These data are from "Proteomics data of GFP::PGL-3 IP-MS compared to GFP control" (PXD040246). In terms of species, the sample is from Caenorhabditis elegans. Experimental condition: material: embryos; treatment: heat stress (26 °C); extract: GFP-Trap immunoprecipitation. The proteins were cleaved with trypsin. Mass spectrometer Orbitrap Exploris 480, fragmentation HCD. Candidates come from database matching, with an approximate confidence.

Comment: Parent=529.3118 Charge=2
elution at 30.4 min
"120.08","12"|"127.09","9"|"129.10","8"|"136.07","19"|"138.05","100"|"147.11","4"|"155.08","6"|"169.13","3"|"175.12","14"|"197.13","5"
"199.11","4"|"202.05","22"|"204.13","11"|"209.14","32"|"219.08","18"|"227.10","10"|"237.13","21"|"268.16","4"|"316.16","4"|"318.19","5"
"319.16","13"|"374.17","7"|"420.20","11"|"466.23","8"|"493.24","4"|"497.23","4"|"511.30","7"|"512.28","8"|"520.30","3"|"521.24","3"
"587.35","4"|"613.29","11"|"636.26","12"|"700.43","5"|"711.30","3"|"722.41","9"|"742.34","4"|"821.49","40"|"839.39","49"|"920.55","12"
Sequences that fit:
* HVVALSIYR (98%)
Formula: C49H80N14O12; Calculated mass: 1056.6080 Da; Precursor error: +1.0 ppm; Bond coverage: 4 of 8; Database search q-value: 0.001; Neutral mass: 1056.609 Da; Stretches of unproven order: A4-Y8
Peak assignments:
"120.08","12" "?"|"127.09","9" "?"|"129.10","8" "?"|"136.07","19" "Imm-Y"|"138.05","100" "?"|"147.11","4" "?"|"155.08","6" "?"|"169.13","3" "?"|"175.12","14" "y1"|"197.13","5" "?"
"199.11","4" "?"|"202.05","22" "?"|"204.13","11" "?"|"209.14","32" "a2"|"219.08","18" "?"|"227.10","10" "?"|"237.13","21" "b2"|"268.16","4" "?"|"316.16","4" "?"|"318.19","5" "b3-18"
"319.16","13" "?"|"374.17","7" "?"|"420.20","11" "?"|"466.23","8" "?"|"493.24","4" "?"|"497.23","4" "?"|"511.30","7" "?"|"512.28","8" "?"|"520.30","3" "parent-18(2+)"|"521.24","3" "?"
"587.35","4" "?"|"613.29","11" "?"|"636.26","12" "?"|"700.43","5" "?"|"711.30","3" "?"|"722.41","9" "y6"|"742.34","4" "?"|"821.49","40" "?"|"839.39","49" "?"|"920.55","12" "y8"